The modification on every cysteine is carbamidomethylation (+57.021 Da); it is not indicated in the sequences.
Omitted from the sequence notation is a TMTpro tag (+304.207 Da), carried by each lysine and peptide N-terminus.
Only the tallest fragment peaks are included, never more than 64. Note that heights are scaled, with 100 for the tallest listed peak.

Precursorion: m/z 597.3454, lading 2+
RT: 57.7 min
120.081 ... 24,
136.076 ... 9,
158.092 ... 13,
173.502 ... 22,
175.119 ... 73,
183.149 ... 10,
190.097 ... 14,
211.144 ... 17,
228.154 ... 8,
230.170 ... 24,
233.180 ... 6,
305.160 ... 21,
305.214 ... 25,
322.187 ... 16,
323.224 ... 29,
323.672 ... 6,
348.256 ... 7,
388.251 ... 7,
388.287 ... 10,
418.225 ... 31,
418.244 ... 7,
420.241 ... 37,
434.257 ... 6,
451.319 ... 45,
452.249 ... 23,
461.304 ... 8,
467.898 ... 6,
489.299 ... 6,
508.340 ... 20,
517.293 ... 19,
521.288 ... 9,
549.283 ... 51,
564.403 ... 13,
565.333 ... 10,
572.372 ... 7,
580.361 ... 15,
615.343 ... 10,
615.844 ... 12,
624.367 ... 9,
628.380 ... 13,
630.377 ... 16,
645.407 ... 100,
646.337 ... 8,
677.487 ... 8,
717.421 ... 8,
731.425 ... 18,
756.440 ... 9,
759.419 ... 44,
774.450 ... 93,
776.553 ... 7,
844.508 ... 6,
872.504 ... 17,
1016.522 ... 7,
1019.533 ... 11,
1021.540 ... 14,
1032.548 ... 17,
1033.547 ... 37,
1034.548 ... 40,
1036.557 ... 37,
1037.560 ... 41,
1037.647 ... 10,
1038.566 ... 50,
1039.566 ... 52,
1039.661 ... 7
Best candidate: DEPLLFR (0.99)
Modified residues: only the fixed ones; Elemental formula: C49[13C]7H89N11[15N]2O15; Precursor error: -1.2 ppm; Share of listed intensity explained: 43%; Bonds covered: 6 of 6; Neutral mass: 1192.676 Da
Annotated peaks:
mz,ion
175.119,y1 +R
322.187,y2 +F
645.407,y5 +PLL
774.450,y6 +E
420.241,b1 +D
549.283,b2 +E
646.337,b3 +P
759.419,b4 +L
872.504,b5 +L
158.092,y1-NH3
305.160,y2-NH3
418.244,y3-NH3
628.380,y5-NH3
756.440,y6-H2O
521.288,a2
731.425,a4
844.508,a5
120.081,immonium F
305.214,intact tag

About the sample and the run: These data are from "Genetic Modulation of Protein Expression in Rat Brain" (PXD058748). Organism(s): Rattus norvegicus. The sample: material: whole brain. Enzyme: trypsin. Fragment spectra were generated by HCD and measured on Orbitrap Fusion.